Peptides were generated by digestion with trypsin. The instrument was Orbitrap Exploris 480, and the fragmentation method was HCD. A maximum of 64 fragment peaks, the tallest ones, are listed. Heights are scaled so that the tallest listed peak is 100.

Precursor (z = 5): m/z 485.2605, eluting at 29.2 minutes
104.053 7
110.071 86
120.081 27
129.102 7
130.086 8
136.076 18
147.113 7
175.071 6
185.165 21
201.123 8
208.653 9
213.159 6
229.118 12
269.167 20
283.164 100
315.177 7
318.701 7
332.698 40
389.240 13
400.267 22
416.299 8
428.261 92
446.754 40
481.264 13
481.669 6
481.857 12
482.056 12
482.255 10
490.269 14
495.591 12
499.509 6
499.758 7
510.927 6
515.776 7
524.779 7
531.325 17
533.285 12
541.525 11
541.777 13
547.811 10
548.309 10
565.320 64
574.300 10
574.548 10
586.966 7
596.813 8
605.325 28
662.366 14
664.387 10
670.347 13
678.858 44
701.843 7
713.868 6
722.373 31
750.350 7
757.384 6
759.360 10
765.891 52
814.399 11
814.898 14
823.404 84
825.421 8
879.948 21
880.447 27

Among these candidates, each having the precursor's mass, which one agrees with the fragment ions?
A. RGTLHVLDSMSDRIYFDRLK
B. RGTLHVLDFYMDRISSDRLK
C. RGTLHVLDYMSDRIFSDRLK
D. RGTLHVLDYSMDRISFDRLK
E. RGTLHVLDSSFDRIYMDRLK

E
Matches among the b and y ions: 19 for A, 17 for B, 17 for C, 17 for D and 26 for E.

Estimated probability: 99%
Matched peaks: imm. M (104.05); imm. H (110.07); imm. F (120.08); y(1)-H2O (129.10); y(1)-NH3 (130.09); imm. Y (136.08); y(1) (147.11); internal SS (175.07); internal VL-CO (185.17); internal LD-CO (201.12); y(3)(2+) (208.65); internal VL (213.16); internal LD (229.12); b(5)(2+) (283.16); b(3) (315.18); b(6)(2+) (332.70); b(7)(2+) (389.24); a(4) (400.27); y(3) (416.30); b(4) (428.26); b(8)(2+) (446.75); b(9)-H2O(2+) (481.26); prec-NH3(5+) (481.86); prec-NH3(5+) iso1 (482.06); prec-NH3(5+) iso2 (482.26); b(9)(2+) (490.27); b(13)(3+) (495.59); y(12)(3+) (510.93); b(10)-H2O(2+) (524.78); y(4) (531.33); b(14)(3+) (533.29); y(8)(2+) (547.81); y(8)(2+) iso1 (548.31); b(5) (565.32); y(14)(3+) (586.97); y(9)-NH3(2+) (596.81); y(9)(2+) (605.33); y(5) (662.37); b(6) (664.39); y(10)-NH3(2+) (670.35); y(10)(2+) (678.86); y(11)-NH3(2+) (713.87); y(11)(2+) (722.37); y(12)-NH3(2+) (757.38); y(12)(2+) (765.89); y(13)-H2O(2+) (814.40); y(13)-H2O(2+) iso1 (814.90); y(13)(2+) (823.40); y(6) (825.42); y(14)(2+) (879.95); y(14)(2+) iso1 (880.45)